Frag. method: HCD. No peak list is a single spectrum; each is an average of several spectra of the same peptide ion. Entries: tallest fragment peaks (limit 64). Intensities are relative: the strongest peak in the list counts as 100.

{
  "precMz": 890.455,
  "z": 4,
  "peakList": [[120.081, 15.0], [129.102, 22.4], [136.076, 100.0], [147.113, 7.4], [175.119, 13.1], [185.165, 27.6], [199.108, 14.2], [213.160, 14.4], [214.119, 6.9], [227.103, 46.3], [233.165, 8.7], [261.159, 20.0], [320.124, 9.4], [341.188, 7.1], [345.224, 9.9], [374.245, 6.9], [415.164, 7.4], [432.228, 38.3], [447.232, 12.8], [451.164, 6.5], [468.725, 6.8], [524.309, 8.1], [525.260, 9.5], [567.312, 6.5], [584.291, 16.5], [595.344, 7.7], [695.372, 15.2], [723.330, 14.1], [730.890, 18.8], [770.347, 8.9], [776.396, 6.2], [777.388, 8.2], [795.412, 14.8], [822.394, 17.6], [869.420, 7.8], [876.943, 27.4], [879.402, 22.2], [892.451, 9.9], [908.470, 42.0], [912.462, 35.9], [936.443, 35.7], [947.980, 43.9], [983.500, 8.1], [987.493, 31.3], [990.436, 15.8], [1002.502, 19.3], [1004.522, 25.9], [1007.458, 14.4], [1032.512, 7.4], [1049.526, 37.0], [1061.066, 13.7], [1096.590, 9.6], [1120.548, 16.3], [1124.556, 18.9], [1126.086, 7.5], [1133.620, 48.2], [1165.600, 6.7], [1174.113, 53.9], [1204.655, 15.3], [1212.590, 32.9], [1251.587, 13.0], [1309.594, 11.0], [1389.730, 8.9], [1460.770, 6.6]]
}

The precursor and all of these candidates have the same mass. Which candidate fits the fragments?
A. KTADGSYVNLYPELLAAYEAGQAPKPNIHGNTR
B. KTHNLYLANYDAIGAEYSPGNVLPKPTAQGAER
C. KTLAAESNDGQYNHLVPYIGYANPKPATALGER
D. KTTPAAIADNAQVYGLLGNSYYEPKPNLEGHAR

A
Matches (b and y ions) = 25 for A, 3 for B, 2 for C and 5 for D.

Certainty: secure, 99%
Ions assigned: 175.12 -> y1+, 447.23 -> y4+, 584.29 -> y5+, 908.47 -> y8+, 1133.62 -> y10+, 567.31 -> y10++, 1204.66 -> y11+, 1389.73 -> y13+, 695.37 -> y13++, 1460.77 -> y14+, 730.89 -> y14++, 795.41 -> y15++, 876.94 -> y16++, 912.46 -> y17++, 947.98 -> y18++, 1004.52 -> y19++, 1061.07 -> y20++, 1174.11 -> y22++, 723.33 -> b7+, 822.39 -> b8+, 936.44 -> b9+, 468.73 -> b9++, 1049.53 -> b10+, 1212.59 -> b11+, 776.40 -> b14++, 1165.60 -> y22-NH3++, 199.11 -> int PE-CO, 214.12 -> int VN, 227.10 -> int PE, 524.31 -> int PELLA, 595.34 -> int PELLAA, 136.08 -> Imm-Y